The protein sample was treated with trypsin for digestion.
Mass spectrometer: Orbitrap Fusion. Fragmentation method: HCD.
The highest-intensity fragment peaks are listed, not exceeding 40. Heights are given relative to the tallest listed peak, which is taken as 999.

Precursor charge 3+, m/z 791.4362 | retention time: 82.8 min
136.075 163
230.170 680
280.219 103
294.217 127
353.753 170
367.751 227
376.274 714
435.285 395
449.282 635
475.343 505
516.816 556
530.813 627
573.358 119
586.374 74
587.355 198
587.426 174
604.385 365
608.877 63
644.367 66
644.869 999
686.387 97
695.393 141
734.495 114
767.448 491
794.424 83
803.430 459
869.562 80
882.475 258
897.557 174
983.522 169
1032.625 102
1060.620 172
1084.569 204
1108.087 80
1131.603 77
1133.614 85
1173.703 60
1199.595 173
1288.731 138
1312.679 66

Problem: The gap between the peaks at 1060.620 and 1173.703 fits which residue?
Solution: Measured gap 113.083 versus residue mass 113.084: a match to leucine or isoleucine (L/I).

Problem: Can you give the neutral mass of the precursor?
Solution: That works out to 2371.287 Da: (m/z − 1.00728) × 3.

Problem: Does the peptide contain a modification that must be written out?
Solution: Yes, record a TMT 6/10/11-plex tag on the N-terminus, a TMT 6/10/11-plex tag on K1 and a TMT 6/10/11-plex tag on K13.

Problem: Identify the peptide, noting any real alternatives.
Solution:
- [TMT6plex]-K[TMT6plex]FYYIDTTDYEVK[TMT6plex] (secure, 99%)

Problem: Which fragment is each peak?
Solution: 136.075 immonium Y; 230.170 intact tag; 294.217 b1 2+; 367.751 b2 2+; 376.274 y1; 449.282 b3 2+; 475.343 y2; 530.813 b4 2+; 586.374 y3-H2O; 587.355 b5 2+; 587.426 b1; 604.385 y3; 644.869 b6 2+; 686.387 b7-H2O 2+; 695.393 b7 2+; 734.495 b2; 767.448 y4; 794.424 b9-H2O 2+; 803.430 b9 2+; 869.562 a3; 882.475 y5; 897.557 b3; 983.522 y6; 1032.625 a4; 1060.620 b4; 1084.569 y7; 1173.703 b5; 1199.595 y8; 1288.731 b6; 1312.679 y9